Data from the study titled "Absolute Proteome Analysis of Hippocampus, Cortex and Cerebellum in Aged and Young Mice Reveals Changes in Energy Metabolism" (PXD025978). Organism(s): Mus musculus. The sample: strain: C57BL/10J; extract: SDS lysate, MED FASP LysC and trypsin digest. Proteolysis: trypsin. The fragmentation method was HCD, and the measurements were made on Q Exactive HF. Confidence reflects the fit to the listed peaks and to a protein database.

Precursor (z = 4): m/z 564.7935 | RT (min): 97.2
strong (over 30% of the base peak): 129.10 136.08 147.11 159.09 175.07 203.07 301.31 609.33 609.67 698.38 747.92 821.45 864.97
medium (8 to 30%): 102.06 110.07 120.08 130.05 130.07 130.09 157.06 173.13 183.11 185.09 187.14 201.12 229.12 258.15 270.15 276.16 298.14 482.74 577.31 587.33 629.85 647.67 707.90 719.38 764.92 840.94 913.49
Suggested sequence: DSLDPSFVHASRLLAEEIEK
Probability: 99%
Mods: none
Mass error: +0.7 ppm
Explained intensity: 72%
Bond coverage: 10 of 19
From protein: KH domain-containing, RNA-binding, signal transduction-associated protein 2 (Khdrbs2, Q9WU01)
Organism: Mus musculus
Stretches of unproven order: D1-S2, A10-I18
Peak labels: imm(E) = 102.06, imm(H) = 110.07, imm(F) = 120.08, y(1)-H2O = 129.10, y(1)-NH3 = 130.09, y(1) = 147.11, internal SL-CO = 173.13, a(2) = 175.07, internal SL-H2O = 183.11, internal PS = 185.09, internal SL = 201.12, b(2) = 203.07, internal LD = 229.12, y(2)-H2O = 258.15, y(2) = 276.16, b(3)-H2O = 298.14, y(16)^3+ = 609.33, y(16)^3+ isotope = 609.67, y(11)^2+ = 629.85, y(17)^3+ = 647.67, y(12)^2+ = 698.38, y(13)^2+ = 747.92, y(14)^2+ = 821.45, y(15)^2+ = 864.97, y(16)^2+ = 913.49